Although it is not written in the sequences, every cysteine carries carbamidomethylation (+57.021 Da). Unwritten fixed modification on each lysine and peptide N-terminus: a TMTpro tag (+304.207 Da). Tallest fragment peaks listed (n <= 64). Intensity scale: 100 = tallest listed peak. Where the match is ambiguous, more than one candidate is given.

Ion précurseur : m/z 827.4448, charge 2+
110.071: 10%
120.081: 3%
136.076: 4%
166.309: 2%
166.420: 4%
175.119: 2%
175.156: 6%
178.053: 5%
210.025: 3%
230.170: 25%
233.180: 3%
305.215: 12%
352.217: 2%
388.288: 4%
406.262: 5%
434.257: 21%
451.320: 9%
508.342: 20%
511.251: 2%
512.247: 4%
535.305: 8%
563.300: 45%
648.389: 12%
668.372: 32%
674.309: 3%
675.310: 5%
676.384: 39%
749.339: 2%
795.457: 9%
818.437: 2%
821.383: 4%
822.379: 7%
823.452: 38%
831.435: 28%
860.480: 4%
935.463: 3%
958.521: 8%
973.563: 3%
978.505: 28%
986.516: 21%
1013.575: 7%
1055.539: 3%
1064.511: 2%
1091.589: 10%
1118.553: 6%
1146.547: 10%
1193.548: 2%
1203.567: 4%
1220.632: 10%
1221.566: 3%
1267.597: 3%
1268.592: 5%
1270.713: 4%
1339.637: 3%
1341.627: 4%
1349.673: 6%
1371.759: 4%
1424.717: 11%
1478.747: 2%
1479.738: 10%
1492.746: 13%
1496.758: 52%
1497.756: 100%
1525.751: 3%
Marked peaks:
451.320	y1 +K
508.342	y2 +G
668.372	y3 +C
831.435	y4 +Y
978.505	y5 +F
1091.589	y6 +I
1220.632	y7 +E
434.257	b1 +E
563.300	b2 +E
676.384	b3 +I
823.452	b4 +F
986.516	b5 +Y
1146.547	b6 +C
1203.567	b7 +G
406.262	a1
535.305	a2
648.389	a3
795.457	a4
958.521	a5
1118.553	a6
818.437	prec-H2O 2+
120.081	immonium F
136.076	immonium Y
305.215	intact tag
Best candidate: EEIFYCGK, secure, 99%
Mods: only the fixed ones
Molecular formula: C63[13C]14H118N12[15N]4O21S
Monoisotopic mass: 1652.8729 Da
Share of listed intensity explained: 53%
Protein: Aldo-keto reductase family 1 member D1 (Akr1d1, Q8VCX1)
Taxon: Mus musculus
Precursor neutral mass: 1652.875 Da
Probable second peptide in the scan: VQQAELHTGSLPQIQSTALR (3+, m/z 827.80): y1 175.119, b5 860.480, b6 973.563, y9 1013.575, y12 1270.713, y13 1371.759

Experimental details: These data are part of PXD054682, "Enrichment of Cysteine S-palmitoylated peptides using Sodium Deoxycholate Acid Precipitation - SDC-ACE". The study covers Acyrthosiphon pisum and Mus musculus. Experimental condition: material: tissue membrane protein fraction (pooled TMT mix of six tissues); tmt channels: kidney, heart, brain, liver, brown adipose tissue, white adipose tissue (2 replicates each), tissue mixture; extract: SDC-ACE enriched de-palmitoylated peptides; method: TMTpro labelling, high pH RP fractionation, Orbitrap Exploris 480, HCD; fraction: high pH fraction 05. Digestion protease: trypsin. Ions fragmented via HCD.